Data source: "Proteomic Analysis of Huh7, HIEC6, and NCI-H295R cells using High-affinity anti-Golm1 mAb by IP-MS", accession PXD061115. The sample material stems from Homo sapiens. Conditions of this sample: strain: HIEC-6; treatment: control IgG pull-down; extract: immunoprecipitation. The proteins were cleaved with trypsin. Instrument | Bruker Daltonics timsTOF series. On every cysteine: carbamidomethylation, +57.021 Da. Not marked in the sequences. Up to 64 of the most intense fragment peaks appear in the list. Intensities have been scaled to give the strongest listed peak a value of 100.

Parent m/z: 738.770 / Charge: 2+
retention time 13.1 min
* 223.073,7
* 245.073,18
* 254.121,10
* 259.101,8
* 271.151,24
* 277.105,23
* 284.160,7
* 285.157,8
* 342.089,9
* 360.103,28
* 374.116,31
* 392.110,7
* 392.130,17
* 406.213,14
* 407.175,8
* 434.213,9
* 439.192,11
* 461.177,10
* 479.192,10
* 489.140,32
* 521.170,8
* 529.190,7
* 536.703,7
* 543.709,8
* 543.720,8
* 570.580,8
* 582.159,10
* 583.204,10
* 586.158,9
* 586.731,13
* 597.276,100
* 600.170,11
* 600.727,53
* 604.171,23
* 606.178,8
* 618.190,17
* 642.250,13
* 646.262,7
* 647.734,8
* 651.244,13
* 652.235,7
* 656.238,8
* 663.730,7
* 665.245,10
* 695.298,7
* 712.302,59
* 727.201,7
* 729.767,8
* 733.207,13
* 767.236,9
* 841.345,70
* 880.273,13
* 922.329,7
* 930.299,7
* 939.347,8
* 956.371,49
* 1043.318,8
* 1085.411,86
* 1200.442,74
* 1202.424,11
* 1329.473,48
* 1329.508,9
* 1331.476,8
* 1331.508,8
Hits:
  NRYYDEDEDEE - firm, 99%
Mods: none
Molecular formula: C60H81N15O29
Calculated mass: 1475.5325 Da
Matched intensity: 65%
Source protein: LIM domain and actin-binding protein 1 (LIMA1, Q9UHB6)
Protein positions: 749-759
Precursor neutral mass: 1475.525 Da
Peaks accounted for:
- y2, 277.11
- y3, 392.13
- y4, 521.17
- y7, 880.27
- y8, 1043.32
- b2, 271.15
- b3, 434.21
- b4, 597.28
- b5, 712.30
- b6, 841.35
- b7, 956.37
- b8, 1085.41
- b9, 1200.44
- b9++, 600.73
- b10, 1329.47
- b10++, 665.25
- y3-H2O, 374.12
- y5-H2O, 618.19
- b2-NH3, 254.12
- b7-NH3, 939.35
- b10-H2O++, 656.24
- prec-H2O++, 729.77
- DED internal, 360.10